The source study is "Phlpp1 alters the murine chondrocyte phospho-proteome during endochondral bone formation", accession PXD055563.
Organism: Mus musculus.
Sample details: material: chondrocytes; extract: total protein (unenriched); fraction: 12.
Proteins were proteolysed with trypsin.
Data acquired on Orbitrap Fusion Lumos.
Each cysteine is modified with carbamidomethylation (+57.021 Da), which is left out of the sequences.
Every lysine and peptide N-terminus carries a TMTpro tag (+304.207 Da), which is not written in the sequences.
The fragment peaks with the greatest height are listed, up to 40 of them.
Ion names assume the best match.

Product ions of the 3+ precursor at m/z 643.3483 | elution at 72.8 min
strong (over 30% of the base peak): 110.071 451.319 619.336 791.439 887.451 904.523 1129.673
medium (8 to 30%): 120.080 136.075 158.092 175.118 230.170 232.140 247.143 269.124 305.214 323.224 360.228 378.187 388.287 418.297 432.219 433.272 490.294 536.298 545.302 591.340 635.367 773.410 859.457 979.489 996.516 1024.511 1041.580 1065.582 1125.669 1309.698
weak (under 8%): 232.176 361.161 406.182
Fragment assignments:
H immonium	110.071
F immonium	120.080
y1-NH3	158.092
y1	175.118
y2	232.140
int. FV	247.143
int. PGN	269.124
whole tag	305.214
int. IFV	360.228
int. PGNH	406.182
y4	432.219
b1	433.272
b2	490.294
y5	545.302
a3	591.340
b3	619.336
b5	773.410
y7	791.439
a6	859.457
b6	887.451
y8	904.523
a7	996.516
b7	1024.511
y9	1041.580
y12	1309.698
Interpretation: QGEPGNHIFVLAEGR (confidence 0.99)
PTMs: only the fixed ones
Chemical formula: C79[13C]7H135N23[15N]2O25
Monoisotopic mass: 1927.0236 Da
Precursor error: -0.3 ppm
Explained intensity: 73%
Backbone bonds with an ion: 11 of 14
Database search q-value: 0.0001
Protein: cGMP-dependent protein kinase 2 (Prkg2, Q61410)
Protein positions: 198-212
Protein's organism: Mus musculus
Neutral mass: 1927.023 Da
Residues the ladder does not order: P4-G5, F9-V10, A12-E13